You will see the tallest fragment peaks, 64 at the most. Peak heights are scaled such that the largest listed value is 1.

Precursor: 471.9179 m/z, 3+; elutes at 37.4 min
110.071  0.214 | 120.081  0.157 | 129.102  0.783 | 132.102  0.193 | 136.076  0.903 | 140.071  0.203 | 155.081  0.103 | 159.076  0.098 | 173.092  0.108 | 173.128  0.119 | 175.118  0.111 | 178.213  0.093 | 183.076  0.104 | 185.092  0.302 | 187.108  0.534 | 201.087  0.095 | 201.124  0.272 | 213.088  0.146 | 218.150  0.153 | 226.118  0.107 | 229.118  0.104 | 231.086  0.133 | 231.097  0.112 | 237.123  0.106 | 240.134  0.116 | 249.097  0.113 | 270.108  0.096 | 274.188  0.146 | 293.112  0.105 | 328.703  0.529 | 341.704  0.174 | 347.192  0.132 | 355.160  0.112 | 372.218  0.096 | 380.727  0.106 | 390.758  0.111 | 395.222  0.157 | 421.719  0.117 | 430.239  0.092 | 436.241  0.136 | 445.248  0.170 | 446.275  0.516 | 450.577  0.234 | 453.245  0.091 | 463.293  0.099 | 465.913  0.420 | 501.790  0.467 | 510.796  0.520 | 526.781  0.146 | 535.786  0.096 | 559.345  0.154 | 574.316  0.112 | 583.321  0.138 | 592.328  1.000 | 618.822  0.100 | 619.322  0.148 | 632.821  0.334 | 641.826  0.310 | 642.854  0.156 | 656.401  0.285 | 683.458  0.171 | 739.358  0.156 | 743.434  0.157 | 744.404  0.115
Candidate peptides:
1. ETYEAKRKEFL: very high
PTMs: none
Molecular formula: C64H100N16O20
Monoisotopic mass: 1412.7300 Da
Mass error: +1.3 ppm
Bonds covered: 5 of 10
Order taken from the database: A5-F10
What each peak is: {"132.10": "y1+", "446.28": "y7++", "510.80": "y8++", "592.33": "y9++", "395.22": "y9+++", "642.85": "y10++", "231.10": "b2+", "641.83": "b10++", "501.79": "y8-H2O++", "583.32": "y9-H2O++", "213.09": "b2-H2O+", "632.82": "b10-H2O++", "465.91": "precursor-H2O+++", "120.08": "imm. F", "136.08": "imm. Y"}

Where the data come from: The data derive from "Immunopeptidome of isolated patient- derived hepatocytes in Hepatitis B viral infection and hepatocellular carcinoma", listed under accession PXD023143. The sample derives from Homo sapiens. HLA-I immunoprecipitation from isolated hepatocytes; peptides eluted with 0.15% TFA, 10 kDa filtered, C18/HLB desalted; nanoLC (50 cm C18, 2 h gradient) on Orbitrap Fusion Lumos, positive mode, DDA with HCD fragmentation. Sample conditions: extract: HLA-I bound peptides (immunoprecipitation). Digestion: none; peptides measured without protease treatment. Tandem mass spectra were obtained on Orbitrap Fusion Lumos by means of HCD fragmentation.